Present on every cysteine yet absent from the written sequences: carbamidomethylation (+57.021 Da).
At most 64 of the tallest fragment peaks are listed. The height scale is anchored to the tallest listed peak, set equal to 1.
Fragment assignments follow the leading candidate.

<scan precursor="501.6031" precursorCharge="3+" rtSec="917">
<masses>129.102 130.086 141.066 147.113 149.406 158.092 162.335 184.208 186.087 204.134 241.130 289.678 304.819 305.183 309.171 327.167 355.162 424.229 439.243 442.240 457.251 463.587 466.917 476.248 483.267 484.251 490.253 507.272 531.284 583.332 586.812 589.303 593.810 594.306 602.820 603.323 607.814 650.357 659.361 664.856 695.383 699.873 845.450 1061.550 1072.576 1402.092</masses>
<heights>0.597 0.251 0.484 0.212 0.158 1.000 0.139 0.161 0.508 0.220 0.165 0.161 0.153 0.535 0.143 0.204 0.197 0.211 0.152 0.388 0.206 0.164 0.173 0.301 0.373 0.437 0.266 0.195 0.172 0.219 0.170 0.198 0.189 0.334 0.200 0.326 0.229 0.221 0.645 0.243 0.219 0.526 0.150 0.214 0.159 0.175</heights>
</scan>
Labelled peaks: y1-18 129.102; y1-17 130.086; y1 147.113; a2 158.092; b2 186.087; y2 204.134; y3 305.183; y4-18 424.229; y4 442.240; y12(3+) 463.587; b9(2+) 531.284; b5 583.332; y10-18(2+) 593.810; y10-17(2+) 594.306; y10(2+) 602.820; y11-18(2+) 650.357; y11(2+) 659.361; b9 1061.550
Peptide candidates: {"NALQRHNNIHTGK": "99%"}
Modifications: none; Molecular formula: C62H103N25O19; Monoisotopic mass: 1501.7862 Da; Precursor mass error: +0.8 ppm; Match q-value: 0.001; Source protein: Zinc finger protein 254-like (LOC113493017, A0A7E5VE95); Location: 379-391; Organism: Trichoplusia ni; Order not fixed by the main ion series: Q4-R5, H6-I9

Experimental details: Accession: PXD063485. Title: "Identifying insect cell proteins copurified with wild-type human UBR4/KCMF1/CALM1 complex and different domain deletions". The sample was prepared from Trichoplusia ni. Sample conditions: strain: High Five cells; material: purified recombinant human UBR4/KCMF1/CALM1 complex with copurified insect proteins; extract: HisTrap affinity and size-exclusion purification. Peptides were generated by digestion with trypsin. Spectra were acquired by HCD fragmentation; the instrument was Orbitrap Exploris 480.